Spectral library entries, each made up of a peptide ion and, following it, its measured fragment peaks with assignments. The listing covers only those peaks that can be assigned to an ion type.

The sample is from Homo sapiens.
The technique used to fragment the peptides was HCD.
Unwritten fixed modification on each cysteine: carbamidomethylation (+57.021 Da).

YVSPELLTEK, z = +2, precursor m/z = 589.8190
1015.566, 2.0 y9
916.498, 33.8 y8
898.484, 3.0 y8-H2O
829.465, 14.7 y7
732.412, 8.0 y6
714.402, 2.6 y6-H2O
603.371, 14.7 y5
585.360, 1.6 y5-H2O
490.287, 7.7 y4
472.280, 1.5 y4-H2O
458.754, 1.8 y8++
453.271, 2.3 int PELL
427.219, 3.9 int SPEL
415.237, 8.8 y7++
377.202, 10.4 y3
350.170, 4.7 b3
340.186, 6.9 int PEL
314.134, 4.8 int SPE
296.124, 3.7 int SPE-H2O
276.156, 2.4 y2
263.139, 23.2 b2
258.145, 2.4 y2-H2O
235.144, 100.0 a2
227.103, 6.5 int PE
215.139, 1.4 int LT
199.108, 3.4 int PE-CO
187.107, 2.8 int VS
185.092, 3.6 int SP
167.081, 1.7 int SP-H2O
157.097, 3.6 int SP-CO
147.113, 3.7 y1
136.076, 73.5 imm(Y)
130.086, 2.3 y1-NH3
129.102, 4.0 y1-H2O
Conf.: very high

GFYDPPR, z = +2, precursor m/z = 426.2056
647.313, 12.3 y5
484.249, 6.0 y4
369.224, 100.0 y3
352.194, 2.9 y3-NH3
351.214, 4.5 y3-H2O
279.097, 4.2 int YD
272.171, 3.3 y2
255.145, 2.2 y2-NH3
251.103, 4.6 int YD-CO
205.097, 8.3 b2
177.102, 40.5 a2
175.119, 22.6 y1
158.092, 1.9 y1-NH3
136.075, 43.2 imm(Y)
120.081, 25.5 imm(F)
Conf.: high

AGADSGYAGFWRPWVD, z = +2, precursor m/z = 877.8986
1440.662, 14.2 y12
1353.643, 30.0 y11
1296.604, 30.8 y10
1239.550, 39.6 b12
1133.549, 98.5 y9
1062.513, 100.0 y8
1005.482, 23.6 y7
858.425, 45.7 y6
693.281, 4.6 b8
675.267, 4.3 b8-H2O
672.345, 32.9 y5
622.247, 13.0 b7
604.235, 5.2 b7-H2O
594.252, 5.5 a7
516.242, 34.0 y4
459.182, 5.1 b6
441.173, 11.4 b6-H2O
402.161, 6.6 b5
384.151, 4.9 b5-H2O
383.208, 13.6 int PWV
379.158, 3.9 int SGYA
331.123, 5.6 int GADS
315.128, 18.2 b4
308.123, 6.7 int SGY
284.138, 31.4 int PW
256.142, 3.9 int PW-CO
244.091, 14.7 int GAD
203.066, 3.1 int DS
200.102, 6.5 b3
187.071, 4.0 int AD
136.075, 19.9 imm(Y)
129.066, 4.4 b2
120.081, 6.3 imm(F)
Conf.: very high